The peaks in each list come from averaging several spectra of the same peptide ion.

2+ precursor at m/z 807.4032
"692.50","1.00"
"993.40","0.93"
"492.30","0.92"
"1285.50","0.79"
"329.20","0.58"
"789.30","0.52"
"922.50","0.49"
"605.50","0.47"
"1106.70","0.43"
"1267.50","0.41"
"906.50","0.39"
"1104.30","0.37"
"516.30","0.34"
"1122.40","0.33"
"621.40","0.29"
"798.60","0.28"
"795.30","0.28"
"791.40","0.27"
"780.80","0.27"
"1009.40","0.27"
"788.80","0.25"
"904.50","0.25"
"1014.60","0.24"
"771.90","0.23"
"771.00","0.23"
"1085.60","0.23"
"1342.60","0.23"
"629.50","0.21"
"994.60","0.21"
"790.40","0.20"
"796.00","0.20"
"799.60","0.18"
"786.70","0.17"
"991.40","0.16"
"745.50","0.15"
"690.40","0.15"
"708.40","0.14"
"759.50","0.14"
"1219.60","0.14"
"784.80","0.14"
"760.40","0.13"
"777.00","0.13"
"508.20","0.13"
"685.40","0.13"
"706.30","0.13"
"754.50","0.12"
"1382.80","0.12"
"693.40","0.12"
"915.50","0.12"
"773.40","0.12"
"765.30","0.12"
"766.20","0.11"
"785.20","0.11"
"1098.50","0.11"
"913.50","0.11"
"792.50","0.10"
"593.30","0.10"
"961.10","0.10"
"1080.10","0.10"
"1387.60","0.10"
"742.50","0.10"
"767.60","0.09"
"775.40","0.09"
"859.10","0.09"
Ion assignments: {"y3 +GPR": 329.20, "y4 +Y": 492.30, "y5 +L": 605.50, "y6 +S": 692.50, "y7 +V": 791.40, "y8 +D": 906.50, "y9 +S": 993.40, "y10 +L": 1106.70, "y11 +L": 1219.60, "y12 +Y": 1382.80, "y13 2+ +C(cam)": 771.90, "b4": 508.20, "b5 +L": 621.40, "b6 +S": 708.40, "b8 +DV": 922.50, "b9 +S": 1009.40, "b10 +L": 1122.40, "b11 +Y": 1285.50, "b12 +G": 1342.60, "y7-H2O": 773.40, "b6-H2O": 690.40, "b8-H2O": 904.50, "b9-H2O": 991.40, "a5": 593.30, "prec-H2O 2+": 798.60, "y6 13C": 693.40, "y7 13C": 792.50, "y9 13C": 994.60}
Proposed sequence: AC(cam)YLLSDVSLYGPR (very strong)
Calculated monoisotopic mass: 1612.7919 Da; Protein's organism: Schizosaccharomyces pombe; Order taken from the database: P13-R14

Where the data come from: Sample organism: Schizosaccharomyces pombe. Peptides were fragmented with CID. Fragment masses are of low resolution, good to about 0.5 m/z.